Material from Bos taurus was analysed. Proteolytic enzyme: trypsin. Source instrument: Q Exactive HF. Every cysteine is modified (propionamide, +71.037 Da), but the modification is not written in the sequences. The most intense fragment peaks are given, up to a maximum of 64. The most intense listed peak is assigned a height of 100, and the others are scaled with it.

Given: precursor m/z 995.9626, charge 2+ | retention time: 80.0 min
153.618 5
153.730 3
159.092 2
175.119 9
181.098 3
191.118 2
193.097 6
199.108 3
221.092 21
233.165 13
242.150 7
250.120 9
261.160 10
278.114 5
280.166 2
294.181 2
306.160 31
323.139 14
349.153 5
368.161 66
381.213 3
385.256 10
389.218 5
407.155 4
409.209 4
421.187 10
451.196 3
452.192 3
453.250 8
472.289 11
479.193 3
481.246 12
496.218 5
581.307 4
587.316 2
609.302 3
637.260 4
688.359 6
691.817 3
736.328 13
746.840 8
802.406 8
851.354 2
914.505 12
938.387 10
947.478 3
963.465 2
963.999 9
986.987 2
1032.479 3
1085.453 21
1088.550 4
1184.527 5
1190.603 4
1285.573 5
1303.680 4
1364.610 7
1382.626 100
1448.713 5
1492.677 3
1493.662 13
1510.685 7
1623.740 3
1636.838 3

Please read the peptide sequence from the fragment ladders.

Converting the precursor at m/z 995.9626 (2+) to neutral mass gives 1989.911 Da.

Reading from the C-terminal end, the y series starts at water plus a proton (19.018):
y1 175.119: +156.101 = R
y2 306.160: +131.041 = M
y3 421.187: +115.027 = D
y5 637.260: +216.073 = maybe D + T, or E + S; order not shown
y6 736.328: +99.068 = V
y7 851.354: +115.026 = D
y8 938.387: +87.033 = S
y9 1085.453: +147.066 = F
y10 1184.527: +99.074 = V
y11 1285.573: +101.046 = T
y12 1382.626: +97.053 = P
y13 1510.685: +128.059 = Q
Last y -> MH+ (whole peptide): 480.23 = a gap, left open

b ladder from the N-terminus, baseline proton = 1.007:
b2 221.092: +220.085 = maybe G + Y; order not shown
b3 368.161: +147.069 = F
b4 481.246: +113.085 = L/I
b5 609.302: +128.056 = Q

Result: <gap 220.085>FLQPTVFSDV<gap 216.073>DMR, incomplete where a mass is shown. Any L could be I.

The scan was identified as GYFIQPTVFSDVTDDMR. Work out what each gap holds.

GY accounts for the 220.085 gap (calc. 220.085).
TD accounts for the 216.073 gap (calc. 216.075).
Peptide mass: 1989.914 Da (calculated).

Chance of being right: 99%
Assigned peaks:
175.12 y1
306.16 y2
421.19 y3
637.26 y5
736.33 y6
851.35 y7
938.39 y8
1085.45 y9
1184.53 y10
1285.57 y11
1382.63 y12
691.82 y12(2+)
1510.69 y13
221.09 b2
368.16 b3
481.25 b4
609.30 b5
1364.61 y12-18
1492.68 y13-18
1493.66 y13-17
746.84 y13-18(2+)
193.10 a2
453.25 a4
581.31 a5
181.10 internal PT-18
199.11 internal PT
233.17 internal FI-28
242.15 internal IQ
261.16 internal FI
389.22 internal FIQ